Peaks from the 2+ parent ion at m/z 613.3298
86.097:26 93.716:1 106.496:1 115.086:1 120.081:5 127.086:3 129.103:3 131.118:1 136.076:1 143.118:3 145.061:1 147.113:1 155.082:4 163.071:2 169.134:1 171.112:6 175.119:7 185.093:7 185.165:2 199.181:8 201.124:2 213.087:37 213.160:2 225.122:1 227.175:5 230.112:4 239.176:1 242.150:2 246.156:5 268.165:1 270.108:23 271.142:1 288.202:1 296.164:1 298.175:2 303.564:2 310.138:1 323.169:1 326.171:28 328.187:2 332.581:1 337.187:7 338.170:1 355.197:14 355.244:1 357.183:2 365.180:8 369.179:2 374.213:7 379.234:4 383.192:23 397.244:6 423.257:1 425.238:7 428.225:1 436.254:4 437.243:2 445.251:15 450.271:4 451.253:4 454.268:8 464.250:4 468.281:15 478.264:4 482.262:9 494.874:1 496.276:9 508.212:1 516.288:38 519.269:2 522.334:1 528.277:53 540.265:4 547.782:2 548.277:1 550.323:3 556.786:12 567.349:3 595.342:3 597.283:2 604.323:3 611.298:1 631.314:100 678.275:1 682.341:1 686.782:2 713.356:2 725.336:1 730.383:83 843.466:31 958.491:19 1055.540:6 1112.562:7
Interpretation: LGPDLVDAAQAR
Reliability: very strong
Mods: none; Chemical formula: C52H88N16O18; Calculated monoisotopic mass: 1224.6463 Da; Precursor error: -1.0 ppm; Intensity explained: 84%; Backbone bonds with an ion: 11 of 11; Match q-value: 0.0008; Precursor neutral mass: 1224.645 Da; Order taken from the database: none
Identified fragments: 86.097 -> Imm-L/I; 127.086 -> internal GP-CO; 143.118 -> a2; 155.082 -> internal GP; 171.112 -> b2; 175.119 -> y1; 185.093 -> internal PD-CO; 185.165 -> internal LV-CO; 213.087 -> internal PD; 213.160 -> internal LV; 246.156 -> y2; 268.165 -> b3; 270.108 -> internal GPD; 271.142 -> internal AAQ; 326.171 -> internal PDL; 328.187 -> internal DLV; 355.197 -> a4; 357.183 -> y3-NH3; 365.180 -> b4-H2O; 374.213 -> y3; 383.192 -> b4; 425.238 -> internal PDLV; 428.225 -> y4-NH3; 445.251 -> y4; 468.281 -> a5; 478.264 -> b5-H2O; 496.276 -> b5; 516.288 -> y5; 519.269 -> y10-H2O++; 528.277 -> y10++; 540.265 -> internal PDLVD; 547.782 -> y11-H2O++; 548.277 -> y11-NH3++; 556.786 -> y11++; 567.349 -> a6; 595.342 -> b6; 604.323 -> prec-H2O++; 611.298 -> internal PDLVDA; 631.314 -> y6; 713.356 -> y7-NH3; 730.383 -> y7; 843.466 -> y8; 958.491 -> y9; 1055.540 -> y10; 1112.562 -> y11

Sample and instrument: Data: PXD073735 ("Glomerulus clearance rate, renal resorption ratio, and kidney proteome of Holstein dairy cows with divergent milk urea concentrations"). The biological material was derived from Bos taurus. Recorded for this sample: strain: German Holstein; material: kidney cortex and medulla; medium: total mixed ration, 15% crude protein. Proteins were cut into peptides with trypsin. Instrument: Q Exactive HF.